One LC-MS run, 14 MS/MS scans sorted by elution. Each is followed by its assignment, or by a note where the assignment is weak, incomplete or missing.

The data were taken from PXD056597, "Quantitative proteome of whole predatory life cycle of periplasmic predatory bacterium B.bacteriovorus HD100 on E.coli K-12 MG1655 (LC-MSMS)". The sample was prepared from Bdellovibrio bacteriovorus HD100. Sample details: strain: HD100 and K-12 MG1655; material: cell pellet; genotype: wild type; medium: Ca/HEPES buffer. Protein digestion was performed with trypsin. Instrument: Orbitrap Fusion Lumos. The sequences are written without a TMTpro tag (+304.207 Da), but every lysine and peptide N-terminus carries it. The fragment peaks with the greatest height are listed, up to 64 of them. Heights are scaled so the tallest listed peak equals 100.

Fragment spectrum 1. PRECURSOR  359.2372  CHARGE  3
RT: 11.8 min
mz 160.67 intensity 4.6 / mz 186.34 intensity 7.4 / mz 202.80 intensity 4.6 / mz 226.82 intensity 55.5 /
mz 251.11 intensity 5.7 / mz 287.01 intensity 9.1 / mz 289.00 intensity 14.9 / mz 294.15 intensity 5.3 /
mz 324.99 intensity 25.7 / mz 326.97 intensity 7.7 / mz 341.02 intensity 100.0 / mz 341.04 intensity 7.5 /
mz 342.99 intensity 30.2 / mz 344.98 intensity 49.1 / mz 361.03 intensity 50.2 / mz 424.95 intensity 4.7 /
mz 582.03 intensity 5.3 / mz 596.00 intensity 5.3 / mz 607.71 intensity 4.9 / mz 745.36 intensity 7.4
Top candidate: not identified

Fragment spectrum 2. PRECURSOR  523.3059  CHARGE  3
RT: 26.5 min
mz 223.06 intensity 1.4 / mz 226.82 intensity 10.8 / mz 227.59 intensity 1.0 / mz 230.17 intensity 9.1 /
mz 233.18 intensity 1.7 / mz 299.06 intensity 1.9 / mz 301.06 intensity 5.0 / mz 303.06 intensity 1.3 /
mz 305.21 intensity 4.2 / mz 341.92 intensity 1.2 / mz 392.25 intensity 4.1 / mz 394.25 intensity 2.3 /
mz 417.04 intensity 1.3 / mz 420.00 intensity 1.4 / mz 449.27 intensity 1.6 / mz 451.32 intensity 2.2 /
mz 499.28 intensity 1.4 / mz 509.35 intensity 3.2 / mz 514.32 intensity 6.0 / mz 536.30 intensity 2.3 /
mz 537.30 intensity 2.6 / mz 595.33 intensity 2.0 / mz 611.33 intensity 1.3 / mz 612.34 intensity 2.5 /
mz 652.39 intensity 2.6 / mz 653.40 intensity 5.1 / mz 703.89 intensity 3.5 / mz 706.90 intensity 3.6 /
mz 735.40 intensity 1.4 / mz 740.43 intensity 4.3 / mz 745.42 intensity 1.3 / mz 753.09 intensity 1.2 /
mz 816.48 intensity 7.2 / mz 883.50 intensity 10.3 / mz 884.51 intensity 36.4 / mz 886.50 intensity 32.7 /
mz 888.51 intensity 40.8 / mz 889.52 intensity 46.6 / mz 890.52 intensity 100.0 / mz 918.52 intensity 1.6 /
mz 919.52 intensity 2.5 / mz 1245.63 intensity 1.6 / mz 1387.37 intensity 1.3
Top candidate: no peptide assigned

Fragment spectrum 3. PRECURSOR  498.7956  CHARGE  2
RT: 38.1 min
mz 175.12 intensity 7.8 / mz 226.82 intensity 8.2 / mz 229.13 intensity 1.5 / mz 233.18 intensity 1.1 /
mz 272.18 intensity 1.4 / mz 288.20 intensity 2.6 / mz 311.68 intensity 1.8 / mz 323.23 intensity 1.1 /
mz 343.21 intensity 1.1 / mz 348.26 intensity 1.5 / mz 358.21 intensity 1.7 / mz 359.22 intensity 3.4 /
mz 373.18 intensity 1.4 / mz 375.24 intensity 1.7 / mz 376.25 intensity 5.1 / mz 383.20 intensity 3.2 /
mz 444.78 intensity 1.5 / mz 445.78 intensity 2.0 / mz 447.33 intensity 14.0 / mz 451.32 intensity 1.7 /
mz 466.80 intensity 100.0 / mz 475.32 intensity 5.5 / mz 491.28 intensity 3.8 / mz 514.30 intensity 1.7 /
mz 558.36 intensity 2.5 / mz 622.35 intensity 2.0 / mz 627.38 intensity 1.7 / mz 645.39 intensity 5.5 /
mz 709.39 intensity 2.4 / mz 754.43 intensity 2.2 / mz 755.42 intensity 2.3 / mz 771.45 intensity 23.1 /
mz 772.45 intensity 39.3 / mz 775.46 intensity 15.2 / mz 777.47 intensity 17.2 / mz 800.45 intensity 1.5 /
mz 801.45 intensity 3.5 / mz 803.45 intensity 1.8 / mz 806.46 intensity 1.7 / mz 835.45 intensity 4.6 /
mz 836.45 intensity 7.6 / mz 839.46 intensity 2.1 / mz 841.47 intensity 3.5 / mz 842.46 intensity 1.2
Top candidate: unknown

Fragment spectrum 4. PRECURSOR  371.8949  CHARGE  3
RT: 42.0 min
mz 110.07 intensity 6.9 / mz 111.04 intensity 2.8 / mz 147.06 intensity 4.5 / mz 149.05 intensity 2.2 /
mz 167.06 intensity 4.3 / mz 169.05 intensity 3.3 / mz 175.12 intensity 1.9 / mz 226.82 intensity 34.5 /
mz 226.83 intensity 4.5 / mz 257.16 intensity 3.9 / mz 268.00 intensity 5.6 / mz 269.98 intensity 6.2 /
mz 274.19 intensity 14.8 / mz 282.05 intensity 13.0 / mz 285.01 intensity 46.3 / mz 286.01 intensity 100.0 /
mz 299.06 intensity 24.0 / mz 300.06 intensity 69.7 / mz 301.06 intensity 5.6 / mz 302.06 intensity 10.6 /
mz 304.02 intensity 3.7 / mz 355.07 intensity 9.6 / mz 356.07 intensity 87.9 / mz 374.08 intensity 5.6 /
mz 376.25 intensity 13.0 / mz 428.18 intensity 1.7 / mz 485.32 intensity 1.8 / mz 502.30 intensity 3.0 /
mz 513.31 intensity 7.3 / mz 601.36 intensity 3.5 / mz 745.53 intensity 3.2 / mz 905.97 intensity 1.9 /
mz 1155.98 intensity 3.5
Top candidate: AHVLDVR (0.70)
Fragment annotation: Imm-H 110.07, y(1) 175.12, b(2)^2 257.16, y(2) 274.19, b(1) 376.25, a(2) 485.32, y(4) 502.30, b(2) 513.31, y(5) 601.36

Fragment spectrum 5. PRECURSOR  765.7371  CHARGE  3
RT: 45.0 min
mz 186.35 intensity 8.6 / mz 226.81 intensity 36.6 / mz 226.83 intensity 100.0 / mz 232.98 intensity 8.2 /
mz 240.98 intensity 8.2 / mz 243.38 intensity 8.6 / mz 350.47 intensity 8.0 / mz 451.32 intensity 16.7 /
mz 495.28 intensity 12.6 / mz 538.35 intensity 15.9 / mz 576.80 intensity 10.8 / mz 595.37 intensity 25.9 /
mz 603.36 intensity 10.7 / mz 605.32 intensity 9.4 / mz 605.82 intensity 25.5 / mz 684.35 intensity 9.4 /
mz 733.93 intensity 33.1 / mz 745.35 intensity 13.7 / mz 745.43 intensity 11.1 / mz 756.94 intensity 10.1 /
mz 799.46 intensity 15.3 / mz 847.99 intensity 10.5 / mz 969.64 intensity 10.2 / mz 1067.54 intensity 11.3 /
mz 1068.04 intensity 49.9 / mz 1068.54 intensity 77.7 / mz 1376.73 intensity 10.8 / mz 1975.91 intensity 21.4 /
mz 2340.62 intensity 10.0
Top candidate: GRGSGQAAYGASEGFGSK (0.90)
PTMs: only the fixed ones
Cleavages seen: 8 of 17
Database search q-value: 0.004
Protein: Hypothetical abductin-like protein (Bd0834, Q6MPL5)
Residues: 573-590
Fragment annotation: y(1) 451.32, b(8)^2 495.28, y(2) 538.35, b(9)^2 576.80, y(3) 595.37, b(10)^2 605.32, b(12)^2 684.35, y(5) 799.46

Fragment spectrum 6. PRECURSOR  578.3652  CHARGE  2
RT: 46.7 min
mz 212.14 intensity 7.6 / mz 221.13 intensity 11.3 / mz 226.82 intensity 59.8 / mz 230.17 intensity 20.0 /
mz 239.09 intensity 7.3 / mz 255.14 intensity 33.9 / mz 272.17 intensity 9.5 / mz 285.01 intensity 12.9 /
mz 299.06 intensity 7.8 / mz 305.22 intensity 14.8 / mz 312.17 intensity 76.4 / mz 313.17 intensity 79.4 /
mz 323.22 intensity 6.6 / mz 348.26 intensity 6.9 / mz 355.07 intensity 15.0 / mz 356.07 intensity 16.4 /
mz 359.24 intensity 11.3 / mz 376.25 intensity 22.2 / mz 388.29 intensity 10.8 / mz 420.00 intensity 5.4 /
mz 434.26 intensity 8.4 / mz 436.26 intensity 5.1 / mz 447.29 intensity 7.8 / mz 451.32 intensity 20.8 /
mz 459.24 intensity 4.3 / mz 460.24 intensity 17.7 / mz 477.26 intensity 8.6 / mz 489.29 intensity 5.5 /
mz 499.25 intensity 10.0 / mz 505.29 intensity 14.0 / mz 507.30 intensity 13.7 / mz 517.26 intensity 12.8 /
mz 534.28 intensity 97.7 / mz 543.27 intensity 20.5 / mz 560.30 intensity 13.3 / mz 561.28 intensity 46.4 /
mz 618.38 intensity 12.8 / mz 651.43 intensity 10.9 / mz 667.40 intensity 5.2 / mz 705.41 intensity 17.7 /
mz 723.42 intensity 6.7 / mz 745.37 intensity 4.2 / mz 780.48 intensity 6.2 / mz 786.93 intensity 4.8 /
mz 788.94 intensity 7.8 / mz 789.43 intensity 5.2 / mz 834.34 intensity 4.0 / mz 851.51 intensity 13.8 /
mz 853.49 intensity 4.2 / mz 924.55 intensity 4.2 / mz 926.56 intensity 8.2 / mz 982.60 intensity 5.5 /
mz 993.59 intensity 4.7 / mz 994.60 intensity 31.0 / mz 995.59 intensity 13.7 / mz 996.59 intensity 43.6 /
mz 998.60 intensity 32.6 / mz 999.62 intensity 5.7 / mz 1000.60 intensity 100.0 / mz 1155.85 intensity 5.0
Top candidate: none found

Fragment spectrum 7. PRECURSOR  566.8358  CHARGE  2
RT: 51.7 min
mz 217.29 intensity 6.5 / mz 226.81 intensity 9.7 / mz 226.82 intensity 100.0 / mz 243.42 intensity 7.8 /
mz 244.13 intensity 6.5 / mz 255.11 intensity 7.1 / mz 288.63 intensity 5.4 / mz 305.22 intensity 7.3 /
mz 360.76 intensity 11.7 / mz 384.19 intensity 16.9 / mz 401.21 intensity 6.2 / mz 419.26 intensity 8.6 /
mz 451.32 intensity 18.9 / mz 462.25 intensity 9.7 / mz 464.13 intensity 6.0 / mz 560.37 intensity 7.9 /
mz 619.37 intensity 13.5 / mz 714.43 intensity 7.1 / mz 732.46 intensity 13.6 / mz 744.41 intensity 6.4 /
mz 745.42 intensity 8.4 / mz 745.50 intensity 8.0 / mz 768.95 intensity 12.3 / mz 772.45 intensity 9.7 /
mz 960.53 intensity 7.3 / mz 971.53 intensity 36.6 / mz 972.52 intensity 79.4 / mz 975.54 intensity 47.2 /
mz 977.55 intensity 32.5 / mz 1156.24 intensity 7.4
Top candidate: no peptide assigned

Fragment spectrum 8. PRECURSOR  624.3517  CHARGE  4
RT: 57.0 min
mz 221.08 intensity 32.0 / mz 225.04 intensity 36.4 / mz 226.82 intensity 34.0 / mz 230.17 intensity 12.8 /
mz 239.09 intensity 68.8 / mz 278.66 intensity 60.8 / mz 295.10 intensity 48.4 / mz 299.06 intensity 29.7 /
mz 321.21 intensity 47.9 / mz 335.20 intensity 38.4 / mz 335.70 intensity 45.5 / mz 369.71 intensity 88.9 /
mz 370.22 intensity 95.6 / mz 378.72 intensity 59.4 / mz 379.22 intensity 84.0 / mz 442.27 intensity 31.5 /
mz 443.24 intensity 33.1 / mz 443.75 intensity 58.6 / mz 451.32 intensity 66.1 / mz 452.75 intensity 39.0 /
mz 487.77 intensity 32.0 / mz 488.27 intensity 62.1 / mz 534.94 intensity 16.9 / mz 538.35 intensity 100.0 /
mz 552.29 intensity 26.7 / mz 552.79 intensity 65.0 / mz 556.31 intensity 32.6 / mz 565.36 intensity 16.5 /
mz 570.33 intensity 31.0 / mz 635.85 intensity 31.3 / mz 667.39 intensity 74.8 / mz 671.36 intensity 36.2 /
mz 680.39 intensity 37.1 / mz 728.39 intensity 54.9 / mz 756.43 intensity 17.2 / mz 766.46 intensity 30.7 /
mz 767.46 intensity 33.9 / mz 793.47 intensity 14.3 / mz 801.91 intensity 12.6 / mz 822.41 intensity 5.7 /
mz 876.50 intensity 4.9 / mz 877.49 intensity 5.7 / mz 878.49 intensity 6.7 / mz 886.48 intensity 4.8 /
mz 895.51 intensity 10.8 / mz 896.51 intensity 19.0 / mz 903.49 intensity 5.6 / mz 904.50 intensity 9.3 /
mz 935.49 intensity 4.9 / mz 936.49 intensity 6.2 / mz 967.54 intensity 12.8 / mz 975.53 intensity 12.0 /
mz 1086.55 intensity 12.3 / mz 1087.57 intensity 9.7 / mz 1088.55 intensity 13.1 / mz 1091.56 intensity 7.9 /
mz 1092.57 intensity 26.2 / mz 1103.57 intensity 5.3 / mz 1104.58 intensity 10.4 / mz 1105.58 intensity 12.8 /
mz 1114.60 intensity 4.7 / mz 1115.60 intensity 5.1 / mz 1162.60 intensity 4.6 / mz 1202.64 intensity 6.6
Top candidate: unidentified

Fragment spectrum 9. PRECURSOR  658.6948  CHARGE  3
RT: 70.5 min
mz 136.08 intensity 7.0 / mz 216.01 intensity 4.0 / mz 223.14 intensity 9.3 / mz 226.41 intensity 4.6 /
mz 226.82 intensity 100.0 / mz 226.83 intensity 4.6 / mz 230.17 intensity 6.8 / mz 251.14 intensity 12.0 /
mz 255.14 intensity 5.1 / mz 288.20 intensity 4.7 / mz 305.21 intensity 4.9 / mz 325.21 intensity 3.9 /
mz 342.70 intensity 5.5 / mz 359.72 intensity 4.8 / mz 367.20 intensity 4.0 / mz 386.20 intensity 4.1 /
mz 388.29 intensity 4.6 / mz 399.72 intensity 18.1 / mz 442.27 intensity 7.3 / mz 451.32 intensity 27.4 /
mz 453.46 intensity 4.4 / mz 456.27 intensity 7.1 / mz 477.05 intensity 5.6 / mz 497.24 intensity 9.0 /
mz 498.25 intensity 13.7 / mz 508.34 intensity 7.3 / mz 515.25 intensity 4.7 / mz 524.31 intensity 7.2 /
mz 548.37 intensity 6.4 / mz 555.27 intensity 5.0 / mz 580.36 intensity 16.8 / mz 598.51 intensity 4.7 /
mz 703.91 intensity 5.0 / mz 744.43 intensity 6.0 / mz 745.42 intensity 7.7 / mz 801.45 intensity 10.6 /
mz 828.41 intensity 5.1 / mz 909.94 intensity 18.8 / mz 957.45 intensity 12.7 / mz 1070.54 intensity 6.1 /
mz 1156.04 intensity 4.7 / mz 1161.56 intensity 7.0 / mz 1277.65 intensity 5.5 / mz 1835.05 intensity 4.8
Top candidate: none found

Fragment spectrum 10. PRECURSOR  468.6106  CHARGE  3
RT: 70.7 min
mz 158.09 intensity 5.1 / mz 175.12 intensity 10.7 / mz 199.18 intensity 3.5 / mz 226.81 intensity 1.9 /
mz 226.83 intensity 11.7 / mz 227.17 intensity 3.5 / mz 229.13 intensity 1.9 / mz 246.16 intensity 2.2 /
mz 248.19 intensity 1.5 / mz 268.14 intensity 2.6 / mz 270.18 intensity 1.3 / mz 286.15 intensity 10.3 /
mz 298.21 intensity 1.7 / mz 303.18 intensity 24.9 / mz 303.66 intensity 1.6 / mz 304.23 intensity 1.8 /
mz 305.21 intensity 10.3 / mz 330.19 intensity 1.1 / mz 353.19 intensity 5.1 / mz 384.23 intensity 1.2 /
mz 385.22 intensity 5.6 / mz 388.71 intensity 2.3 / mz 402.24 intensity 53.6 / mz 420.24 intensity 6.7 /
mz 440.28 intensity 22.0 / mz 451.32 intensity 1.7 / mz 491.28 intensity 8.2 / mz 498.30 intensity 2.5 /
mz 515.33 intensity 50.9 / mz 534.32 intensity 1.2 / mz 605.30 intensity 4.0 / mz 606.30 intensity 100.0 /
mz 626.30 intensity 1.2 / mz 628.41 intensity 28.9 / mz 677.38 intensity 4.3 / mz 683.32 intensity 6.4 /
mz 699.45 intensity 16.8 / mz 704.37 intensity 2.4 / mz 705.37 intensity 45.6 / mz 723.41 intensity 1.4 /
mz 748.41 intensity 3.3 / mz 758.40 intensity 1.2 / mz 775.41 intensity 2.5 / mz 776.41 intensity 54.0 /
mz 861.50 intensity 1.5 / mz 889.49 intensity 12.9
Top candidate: DADVALLVGAR (0.90)
PTMs: only the fixed ones
Cleavages seen: 10 of 10
Fragment annotation: y(1)-NH3 158.09, y(1) 175.12, LL-CO internal 199.18, LL internal 227.17, y(2)-NH3 229.13, y(2) 246.16, LVG internal 270.18, y(3)-NH3 286.15, ALL internal 298.21, y(3) 303.18, whole tag 305.21, y(4)-H2O 384.23, y(4)-NH3 385.22, y(4) 402.24, b(1) 420.24, b(2) 491.28, y(5)-NH3 498.30, y(5) 515.33, b(3) 606.30, y(6) 628.41, a(4) 677.38, y(7) 699.45, b(4) 705.37, a(5) 748.41, b(5)-H2O 758.40, b(5) 776.41, a(6) 861.50, b(6) 889.49

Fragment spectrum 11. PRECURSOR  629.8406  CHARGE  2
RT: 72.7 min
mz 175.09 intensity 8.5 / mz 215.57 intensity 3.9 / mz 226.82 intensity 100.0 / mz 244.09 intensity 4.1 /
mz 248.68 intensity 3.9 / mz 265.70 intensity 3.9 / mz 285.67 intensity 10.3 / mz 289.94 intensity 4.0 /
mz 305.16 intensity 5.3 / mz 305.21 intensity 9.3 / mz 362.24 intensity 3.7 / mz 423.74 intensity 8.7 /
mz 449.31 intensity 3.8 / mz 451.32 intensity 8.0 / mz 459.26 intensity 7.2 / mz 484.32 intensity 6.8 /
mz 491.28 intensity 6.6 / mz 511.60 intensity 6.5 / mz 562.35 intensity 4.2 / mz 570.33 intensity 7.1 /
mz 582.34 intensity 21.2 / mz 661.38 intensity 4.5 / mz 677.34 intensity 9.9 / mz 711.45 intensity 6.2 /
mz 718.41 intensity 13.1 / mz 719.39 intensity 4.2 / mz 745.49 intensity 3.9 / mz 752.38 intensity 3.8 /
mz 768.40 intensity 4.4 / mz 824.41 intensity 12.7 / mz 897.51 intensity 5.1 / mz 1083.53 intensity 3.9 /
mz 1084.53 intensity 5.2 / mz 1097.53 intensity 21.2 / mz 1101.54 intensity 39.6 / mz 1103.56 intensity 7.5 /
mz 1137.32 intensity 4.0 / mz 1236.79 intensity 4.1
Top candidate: GEADFLFR (0.65)
Fragment annotation: y(2)-NH3 305.16, whole tag 305.21, b(1) 362.24, b(2) 491.28, y(4) 582.34, b(4) 677.34, y(6) 768.40, b(5) 824.41

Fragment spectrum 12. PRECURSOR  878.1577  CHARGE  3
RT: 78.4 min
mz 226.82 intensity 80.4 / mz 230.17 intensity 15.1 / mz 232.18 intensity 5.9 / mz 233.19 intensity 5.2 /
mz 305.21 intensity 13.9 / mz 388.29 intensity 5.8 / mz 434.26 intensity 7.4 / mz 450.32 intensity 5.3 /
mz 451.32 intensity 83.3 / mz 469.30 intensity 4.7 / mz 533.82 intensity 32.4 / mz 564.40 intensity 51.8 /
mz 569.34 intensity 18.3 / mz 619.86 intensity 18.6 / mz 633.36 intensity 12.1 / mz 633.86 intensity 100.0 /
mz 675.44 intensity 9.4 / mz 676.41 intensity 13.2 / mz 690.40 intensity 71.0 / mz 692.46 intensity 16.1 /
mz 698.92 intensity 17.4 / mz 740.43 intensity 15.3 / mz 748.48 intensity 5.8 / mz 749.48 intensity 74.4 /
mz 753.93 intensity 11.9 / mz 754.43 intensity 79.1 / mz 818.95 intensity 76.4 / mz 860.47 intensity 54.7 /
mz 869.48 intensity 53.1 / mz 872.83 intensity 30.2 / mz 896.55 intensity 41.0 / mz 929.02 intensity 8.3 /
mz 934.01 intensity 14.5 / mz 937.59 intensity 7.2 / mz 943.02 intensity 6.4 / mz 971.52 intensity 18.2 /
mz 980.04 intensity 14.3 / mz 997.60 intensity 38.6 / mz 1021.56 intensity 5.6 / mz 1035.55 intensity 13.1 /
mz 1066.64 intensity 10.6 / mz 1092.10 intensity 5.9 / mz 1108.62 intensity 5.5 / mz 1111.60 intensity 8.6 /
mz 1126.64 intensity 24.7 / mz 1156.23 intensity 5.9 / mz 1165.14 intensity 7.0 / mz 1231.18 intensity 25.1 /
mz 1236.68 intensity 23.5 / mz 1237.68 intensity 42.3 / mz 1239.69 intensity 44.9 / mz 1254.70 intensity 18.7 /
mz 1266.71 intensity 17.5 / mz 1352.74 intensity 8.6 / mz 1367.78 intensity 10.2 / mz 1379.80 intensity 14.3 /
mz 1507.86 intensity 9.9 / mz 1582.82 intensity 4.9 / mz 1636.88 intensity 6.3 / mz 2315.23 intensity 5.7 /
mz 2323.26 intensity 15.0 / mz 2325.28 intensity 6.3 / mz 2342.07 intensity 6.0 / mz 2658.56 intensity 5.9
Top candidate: unidentified

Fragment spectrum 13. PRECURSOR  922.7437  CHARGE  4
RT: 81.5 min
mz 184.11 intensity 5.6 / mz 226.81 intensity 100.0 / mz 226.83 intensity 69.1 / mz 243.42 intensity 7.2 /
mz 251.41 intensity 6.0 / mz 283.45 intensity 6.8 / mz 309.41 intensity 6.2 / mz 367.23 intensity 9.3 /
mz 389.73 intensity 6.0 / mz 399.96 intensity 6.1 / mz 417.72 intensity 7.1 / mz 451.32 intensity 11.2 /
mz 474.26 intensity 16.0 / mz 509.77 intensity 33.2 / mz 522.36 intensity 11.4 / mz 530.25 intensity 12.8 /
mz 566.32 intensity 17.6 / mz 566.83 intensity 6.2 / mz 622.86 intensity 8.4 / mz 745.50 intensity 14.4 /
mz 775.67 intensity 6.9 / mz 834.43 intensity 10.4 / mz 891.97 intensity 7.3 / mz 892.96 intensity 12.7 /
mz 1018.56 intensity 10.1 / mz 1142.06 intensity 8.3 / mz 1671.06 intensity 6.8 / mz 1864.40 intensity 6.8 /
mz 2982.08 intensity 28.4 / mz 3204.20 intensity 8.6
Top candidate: no reliable match

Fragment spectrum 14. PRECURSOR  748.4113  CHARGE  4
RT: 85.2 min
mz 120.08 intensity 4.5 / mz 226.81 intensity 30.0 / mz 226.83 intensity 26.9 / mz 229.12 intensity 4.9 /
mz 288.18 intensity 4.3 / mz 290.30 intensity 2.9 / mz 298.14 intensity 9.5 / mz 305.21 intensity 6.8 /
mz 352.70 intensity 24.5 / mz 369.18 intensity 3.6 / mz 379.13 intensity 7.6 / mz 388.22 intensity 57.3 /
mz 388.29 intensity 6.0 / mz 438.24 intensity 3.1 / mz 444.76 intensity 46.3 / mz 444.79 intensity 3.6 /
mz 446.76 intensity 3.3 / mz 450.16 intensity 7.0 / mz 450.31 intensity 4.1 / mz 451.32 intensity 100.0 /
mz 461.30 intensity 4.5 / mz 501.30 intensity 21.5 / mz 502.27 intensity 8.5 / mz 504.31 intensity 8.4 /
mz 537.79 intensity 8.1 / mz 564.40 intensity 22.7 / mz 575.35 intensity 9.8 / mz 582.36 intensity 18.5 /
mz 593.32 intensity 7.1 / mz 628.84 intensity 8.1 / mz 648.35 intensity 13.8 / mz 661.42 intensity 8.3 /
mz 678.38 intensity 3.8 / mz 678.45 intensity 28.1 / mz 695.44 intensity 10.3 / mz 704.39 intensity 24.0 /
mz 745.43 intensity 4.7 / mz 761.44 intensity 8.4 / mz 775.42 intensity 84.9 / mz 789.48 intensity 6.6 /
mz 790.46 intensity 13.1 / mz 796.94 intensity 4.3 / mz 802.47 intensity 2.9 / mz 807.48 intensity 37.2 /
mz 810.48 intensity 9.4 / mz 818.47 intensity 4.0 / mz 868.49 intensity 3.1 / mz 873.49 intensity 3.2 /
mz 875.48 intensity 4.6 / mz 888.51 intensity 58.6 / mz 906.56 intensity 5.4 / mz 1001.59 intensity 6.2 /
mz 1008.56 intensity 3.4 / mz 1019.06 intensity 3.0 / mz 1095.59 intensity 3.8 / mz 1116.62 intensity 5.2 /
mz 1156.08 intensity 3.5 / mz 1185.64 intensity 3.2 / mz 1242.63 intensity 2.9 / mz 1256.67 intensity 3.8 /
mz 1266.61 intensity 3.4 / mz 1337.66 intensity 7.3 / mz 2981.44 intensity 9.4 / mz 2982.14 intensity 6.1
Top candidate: DLDLNQALKDETAMELMK (0.90)
PTMs: only the fixed ones
Cleavages seen: 7 of 17
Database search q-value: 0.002
Protein: Uncharacterized protein (Bd3284, Q6MI85)
Residues: 148-165
Fragment annotation: whole tag 305.21, y(1) 451.32, y(2) 582.36, b(3) 648.35, LKD internal 661.42, y(3) 695.44, b(4) 761.44, LKDE internal 790.46, b(9)^2 810.48, b(5) 875.48, y(6)-H2O 1008.56